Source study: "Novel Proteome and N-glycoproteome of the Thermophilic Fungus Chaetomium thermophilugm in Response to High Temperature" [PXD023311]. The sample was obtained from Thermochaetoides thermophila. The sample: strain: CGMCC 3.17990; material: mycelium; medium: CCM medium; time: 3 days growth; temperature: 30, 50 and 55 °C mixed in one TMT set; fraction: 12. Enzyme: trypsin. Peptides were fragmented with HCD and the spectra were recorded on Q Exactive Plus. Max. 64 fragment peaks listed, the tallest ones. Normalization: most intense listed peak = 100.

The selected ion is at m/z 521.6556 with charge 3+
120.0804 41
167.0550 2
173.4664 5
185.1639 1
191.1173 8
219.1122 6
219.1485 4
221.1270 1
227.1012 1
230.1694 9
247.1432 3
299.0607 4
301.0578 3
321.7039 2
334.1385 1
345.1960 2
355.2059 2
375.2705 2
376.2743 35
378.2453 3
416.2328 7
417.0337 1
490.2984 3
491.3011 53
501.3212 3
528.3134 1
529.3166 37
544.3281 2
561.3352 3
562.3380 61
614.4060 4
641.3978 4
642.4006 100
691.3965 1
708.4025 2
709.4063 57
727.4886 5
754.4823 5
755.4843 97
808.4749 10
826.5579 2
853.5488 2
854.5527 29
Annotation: 376.2743 is y1 +K(+229.16), 491.3011 is y2 +N(+0.98), 562.3380 is y3 +A, 709.4063 is y4 +F, 355.2059 is y4++, 808.4749 is y5 +V, 345.1960 is b1 +(+229.16)-D, 416.2328 is b2 +A, 529.3166 is b3 +L, 642.4006 is b4 +L, 755.4843 is b5 +L, 854.5527 is b6 +V, 544.3281 is y3-H2O, 691.3965 is y4-H2O, 501.3212 is a3, 614.4060 is a4, 727.4886 is a5, 826.5579 is a6, 191.1173 is FA-CO internal, 219.1122 is FA internal, 219.1485 is VF-CO internal, 247.1432 is VF internal, 334.1385 is FAN(+0.98) internal, 120.0804 is F immonium, 230.1694 is whole tag
Plausible peptides:
1) (+229.16)-DALLLVFAN(+0.98)K(+229.16) 99%
Modifications: a TMT 6/10/11-plex tag on the N-terminus, deamidation on N9 and a TMT 6/10/11-plex tag on K10
Theoretical neutral mass: 1561.9485 Da
Error: -2.3 ppm
Share of listed intensity explained: 93%
Bond coverage: 9 of 9
Source protein: ADP-ribosylation factor (CTHT_0058060, G0SCQ5)
Location: 121-130
Species: Chaetomium thermophilum
Precursor neutral mass: 1561.945 Da
Order not fixed by the main ion series: none